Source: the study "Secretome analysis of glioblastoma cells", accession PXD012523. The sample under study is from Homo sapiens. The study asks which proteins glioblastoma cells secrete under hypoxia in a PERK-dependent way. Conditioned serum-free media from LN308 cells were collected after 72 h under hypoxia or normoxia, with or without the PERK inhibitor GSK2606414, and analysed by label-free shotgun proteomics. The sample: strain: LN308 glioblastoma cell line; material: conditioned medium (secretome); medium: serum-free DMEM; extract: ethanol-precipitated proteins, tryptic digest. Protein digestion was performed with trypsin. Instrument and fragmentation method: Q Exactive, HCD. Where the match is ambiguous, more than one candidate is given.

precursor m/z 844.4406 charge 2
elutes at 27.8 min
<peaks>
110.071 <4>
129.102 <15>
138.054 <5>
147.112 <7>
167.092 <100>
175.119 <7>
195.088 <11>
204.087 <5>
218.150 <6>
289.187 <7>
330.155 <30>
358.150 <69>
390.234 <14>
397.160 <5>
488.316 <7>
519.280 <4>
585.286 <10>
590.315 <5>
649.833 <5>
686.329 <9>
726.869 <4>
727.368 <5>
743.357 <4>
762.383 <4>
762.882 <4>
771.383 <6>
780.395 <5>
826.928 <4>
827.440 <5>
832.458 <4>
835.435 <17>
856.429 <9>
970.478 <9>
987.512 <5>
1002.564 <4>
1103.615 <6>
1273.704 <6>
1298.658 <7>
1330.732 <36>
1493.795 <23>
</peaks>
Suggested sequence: H(cam)YGGLTGLNKAETAAK - more likely than not, 75%; or (cam)-HYGGLTGLNKAETAAK - less likely, 10%
Neutral mass: 1686.867 Da
Marked peaks, taking the likeliest candidate: 110.07 (immonium H) | 129.10 (y1-H2O) | 147.11 (y1) | 167.09 (a1) | 218.15 (y2) | 289.19 (y3) | 330.16 (a2) | 358.15 (b2) | 390.23 (y4) | 397.16 (b3-H2O) | 519.28 (y5) | 585.29 (b5) | 590.32 (y6) | 649.83 (b12++) | 686.33 (b6) | 726.87 (b14-H2O++) | 727.37 (b14-NH3++) | 743.36 (b7) | 762.38 (b15-H2O++) | 762.88 (b15-NH3++) | 771.38 (b15++) | 832.46 (y8) | 835.44 (precursor-H2O++) | 856.43 (b8) | 970.48 (b9) | 1002.56 (y10) | 1103.62 (y11) | 1273.70 (y13) | 1298.66 (b12) | 1330.73 (y14) | 1493.80 (y15)